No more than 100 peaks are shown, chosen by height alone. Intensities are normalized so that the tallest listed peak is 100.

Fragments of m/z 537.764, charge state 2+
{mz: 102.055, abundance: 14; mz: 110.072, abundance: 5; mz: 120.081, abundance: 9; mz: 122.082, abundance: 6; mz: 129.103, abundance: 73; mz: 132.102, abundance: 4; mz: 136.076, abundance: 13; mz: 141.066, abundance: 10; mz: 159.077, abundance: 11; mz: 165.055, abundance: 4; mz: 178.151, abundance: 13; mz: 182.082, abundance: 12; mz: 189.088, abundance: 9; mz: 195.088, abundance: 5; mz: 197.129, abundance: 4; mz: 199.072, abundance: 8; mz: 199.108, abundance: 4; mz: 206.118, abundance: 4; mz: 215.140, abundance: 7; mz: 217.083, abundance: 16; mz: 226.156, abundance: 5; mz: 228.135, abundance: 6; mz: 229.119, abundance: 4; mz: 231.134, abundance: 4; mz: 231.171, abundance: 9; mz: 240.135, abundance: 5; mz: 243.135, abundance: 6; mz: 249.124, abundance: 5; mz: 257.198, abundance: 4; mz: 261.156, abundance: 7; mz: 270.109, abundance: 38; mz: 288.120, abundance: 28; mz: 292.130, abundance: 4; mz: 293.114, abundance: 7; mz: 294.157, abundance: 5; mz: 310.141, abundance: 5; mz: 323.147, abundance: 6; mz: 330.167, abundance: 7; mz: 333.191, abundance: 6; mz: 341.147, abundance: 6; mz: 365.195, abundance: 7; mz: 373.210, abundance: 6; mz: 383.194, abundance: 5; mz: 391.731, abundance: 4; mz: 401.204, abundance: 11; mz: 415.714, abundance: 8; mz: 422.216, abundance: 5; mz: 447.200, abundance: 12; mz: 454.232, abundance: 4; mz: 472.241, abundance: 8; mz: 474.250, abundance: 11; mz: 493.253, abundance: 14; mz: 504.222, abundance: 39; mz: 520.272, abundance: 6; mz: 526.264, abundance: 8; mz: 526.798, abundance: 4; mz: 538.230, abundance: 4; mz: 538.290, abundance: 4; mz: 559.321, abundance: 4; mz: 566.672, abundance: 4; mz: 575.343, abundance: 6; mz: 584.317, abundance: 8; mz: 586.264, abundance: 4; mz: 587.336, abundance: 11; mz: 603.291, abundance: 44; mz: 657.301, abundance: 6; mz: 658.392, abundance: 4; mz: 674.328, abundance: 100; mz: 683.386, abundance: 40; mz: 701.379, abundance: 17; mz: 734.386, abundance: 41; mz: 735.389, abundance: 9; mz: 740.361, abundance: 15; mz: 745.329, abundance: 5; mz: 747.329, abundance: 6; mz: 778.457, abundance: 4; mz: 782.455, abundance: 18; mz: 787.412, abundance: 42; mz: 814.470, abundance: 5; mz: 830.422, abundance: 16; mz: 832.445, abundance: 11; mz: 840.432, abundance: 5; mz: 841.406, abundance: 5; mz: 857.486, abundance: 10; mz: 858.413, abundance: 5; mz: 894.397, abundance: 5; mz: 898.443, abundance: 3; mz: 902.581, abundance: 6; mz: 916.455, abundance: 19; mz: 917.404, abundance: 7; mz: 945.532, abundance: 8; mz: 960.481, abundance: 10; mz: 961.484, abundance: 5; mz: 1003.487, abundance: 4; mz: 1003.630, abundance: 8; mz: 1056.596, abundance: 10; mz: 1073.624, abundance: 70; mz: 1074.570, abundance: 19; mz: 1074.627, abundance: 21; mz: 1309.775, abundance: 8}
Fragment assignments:
- 102.055: imm E
- 110.072: imm H
- 136.076: imm Y
- 141.066: b2-18
- 159.077: b2
- 182.082: y1
- 228.135: AVG internal
- 270.109: b3-18
- 288.120: b3
- 292.130: y2-18
- 293.114: y2-17
- 294.157: VGH internal
- 310.141: y2
- 323.147: GHQ internal
- 330.167: SEI internal
- 365.195: AVGH internal
- 373.210: a4
- 401.204: b4
- 422.216: VGHQ internal
- 447.200: y3
- 454.232: b5-18
- 472.241: b5
- 504.222: y4
- 586.264: y5-17
- 603.291: y5
- 657.301: y6-17
- 674.328: y6
- 787.412: y7
- 898.443: y8-18
- 916.455: y8
- 1003.487: y9
Proposed sequence: ASEIAVGHQY
Chance of being right: 99%
PTMs: none; Formula: C47H71N13O16; Bond coverage: 9 of 9; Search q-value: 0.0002; Organism: Homo sapiens; Stretches of unproven order: none

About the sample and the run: organism=Homo sapiens. Conditions of this sample: strain: HCT116; material: colon cancer cells. Sample preparation did not include digestion with a protease. The spectra were recorded on Orbitrap Fusion Lumos.